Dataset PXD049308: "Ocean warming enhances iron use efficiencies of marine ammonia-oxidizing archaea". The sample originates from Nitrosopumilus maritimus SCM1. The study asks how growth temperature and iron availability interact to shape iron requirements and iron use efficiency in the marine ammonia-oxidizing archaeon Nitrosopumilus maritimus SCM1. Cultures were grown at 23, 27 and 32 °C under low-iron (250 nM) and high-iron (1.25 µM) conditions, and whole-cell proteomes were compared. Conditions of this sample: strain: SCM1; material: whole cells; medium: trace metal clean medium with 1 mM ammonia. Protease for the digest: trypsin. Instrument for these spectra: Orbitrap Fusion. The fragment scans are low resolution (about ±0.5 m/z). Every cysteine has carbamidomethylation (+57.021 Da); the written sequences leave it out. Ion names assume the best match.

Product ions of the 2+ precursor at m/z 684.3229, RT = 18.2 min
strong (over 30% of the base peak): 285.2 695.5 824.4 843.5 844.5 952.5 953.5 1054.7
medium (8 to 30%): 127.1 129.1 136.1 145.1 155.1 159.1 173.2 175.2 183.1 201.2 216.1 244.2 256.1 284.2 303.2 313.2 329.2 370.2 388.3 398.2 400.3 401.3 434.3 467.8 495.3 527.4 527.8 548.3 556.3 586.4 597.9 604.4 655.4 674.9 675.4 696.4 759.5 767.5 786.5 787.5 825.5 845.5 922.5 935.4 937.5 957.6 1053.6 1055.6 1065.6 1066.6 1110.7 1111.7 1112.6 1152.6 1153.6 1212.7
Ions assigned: 175.2 -> y1 +R, 434.3 -> y3 +CV, 548.3 -> y4 +N, 695.5 -> y5 +F, 824.4 -> y6 +E, 952.5 -> y7 +Q, 1065.6 -> y8 +I, 1152.6 -> y9 +S, 145.1 -> b2 +SG, 216.1 -> b3 +A, 303.2 -> b4 +S, 256.1 -> y2-H2O, 935.4 -> y7-NH3, 127.1 -> b2-H2O, 285.2 -> b4-H2O, 398.2 -> b5-H2O, 527.4 -> b6-NH3, 655.4 -> b7-H2O, 388.3 -> a5, 675.4 -> p-H2O++, 696.4 -> y5 M+1, 825.5 -> y6 M+1, 953.5 -> y7 M+1, 1066.6 -> y8 M+1, 1153.6 -> y9 M+1
Putative peptide: SGASIQEFNCVR
Conf.: very strong, 99%
Modified residues: only the fixed ones | Chemical formula: C56H90N18O20S | Matched intensity: 47% | Source protein: Hydroxypyruvate reductase (Nmar_1111, A9A4M9) | Position in protein: 168-179 | Taxon: Nitrosopumilus maritimus | Observed mass: 1366.631 Da | Residues whose order the peaks leave open: S1-G2, C10-V11